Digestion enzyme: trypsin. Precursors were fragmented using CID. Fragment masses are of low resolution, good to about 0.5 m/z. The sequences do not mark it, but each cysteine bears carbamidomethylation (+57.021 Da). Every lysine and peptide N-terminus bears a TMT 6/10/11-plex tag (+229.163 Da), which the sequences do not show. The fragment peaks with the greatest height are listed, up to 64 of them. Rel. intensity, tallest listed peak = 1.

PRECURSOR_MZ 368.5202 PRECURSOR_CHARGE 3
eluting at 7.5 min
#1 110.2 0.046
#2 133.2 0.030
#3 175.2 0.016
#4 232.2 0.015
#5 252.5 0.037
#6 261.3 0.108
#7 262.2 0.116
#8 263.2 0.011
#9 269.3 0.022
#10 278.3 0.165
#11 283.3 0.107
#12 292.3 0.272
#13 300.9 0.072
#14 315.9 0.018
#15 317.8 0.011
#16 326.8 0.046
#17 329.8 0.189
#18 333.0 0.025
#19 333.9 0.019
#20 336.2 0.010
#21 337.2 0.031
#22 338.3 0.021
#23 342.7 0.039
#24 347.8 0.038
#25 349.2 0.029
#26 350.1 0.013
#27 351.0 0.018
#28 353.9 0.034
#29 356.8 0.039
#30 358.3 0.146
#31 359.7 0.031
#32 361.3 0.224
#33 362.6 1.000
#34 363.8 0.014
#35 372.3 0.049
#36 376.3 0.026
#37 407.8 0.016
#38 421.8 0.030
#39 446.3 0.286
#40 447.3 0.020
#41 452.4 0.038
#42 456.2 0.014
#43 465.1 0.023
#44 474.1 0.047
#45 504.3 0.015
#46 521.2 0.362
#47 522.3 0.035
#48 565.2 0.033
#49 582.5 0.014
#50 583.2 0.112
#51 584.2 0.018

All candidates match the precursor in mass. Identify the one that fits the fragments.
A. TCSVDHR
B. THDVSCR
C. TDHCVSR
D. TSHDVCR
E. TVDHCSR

The answer is C. The b and y ion matches total 3 for A, 7 for B, 12 for C, 3 for D and 5 for E.

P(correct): 99%
Assignments: y2 = 262.2 | y3 = 361.3 | y4 = 521.2 | y4++ = 261.3 | y5++ = 329.8 | b2 = 446.3 | b3 = 583.2 | b3++ = 292.3 | b4++ = 372.3 | b5++ = 421.8 | precursor-H2O+++ = 362.6 | imm. H = 110.2 | b2 isotope = 447.3 | y4 isotope = 522.3 | b3 isotope = 584.2